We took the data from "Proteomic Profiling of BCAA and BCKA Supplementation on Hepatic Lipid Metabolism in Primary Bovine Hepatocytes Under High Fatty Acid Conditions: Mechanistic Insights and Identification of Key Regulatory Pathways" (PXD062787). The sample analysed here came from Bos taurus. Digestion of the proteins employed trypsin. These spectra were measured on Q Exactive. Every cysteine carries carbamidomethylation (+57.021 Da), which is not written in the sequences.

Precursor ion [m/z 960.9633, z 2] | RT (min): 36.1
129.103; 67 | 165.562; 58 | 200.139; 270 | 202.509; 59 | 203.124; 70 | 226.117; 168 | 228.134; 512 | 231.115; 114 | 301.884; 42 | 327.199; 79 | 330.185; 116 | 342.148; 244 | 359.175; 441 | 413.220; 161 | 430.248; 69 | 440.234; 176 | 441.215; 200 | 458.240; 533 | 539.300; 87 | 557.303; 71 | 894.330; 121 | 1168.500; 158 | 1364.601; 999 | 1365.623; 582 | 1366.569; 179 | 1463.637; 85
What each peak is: 1168.500 (y10+) | 1364.601 (y12+ +PV) | 228.134 (b2+ +QV) | 359.175 (b3+ +M) | 458.240 (b4+ +V) | 557.303 (b5+ +V) | 129.103 (y1-H2O+) | 342.148 (b3-NH3+) | 440.234 (b4-H2O+) | 441.215 (b4-NH3+) | 539.300 (b5-H2O+) | 200.139 (a2+) | 430.248 (a4+) | 231.115 (int VM) | 330.185 (int VMV)
Top candidate: QVMVVPVGPTCDEYAQK
Posterior probability: 90%
Intensity explained: 72%
Organism: Bos taurus
Precursor neutral mass: 1919.912 Da
Residues the ladder does not order: Q1-V2, P6-V7, G8-K17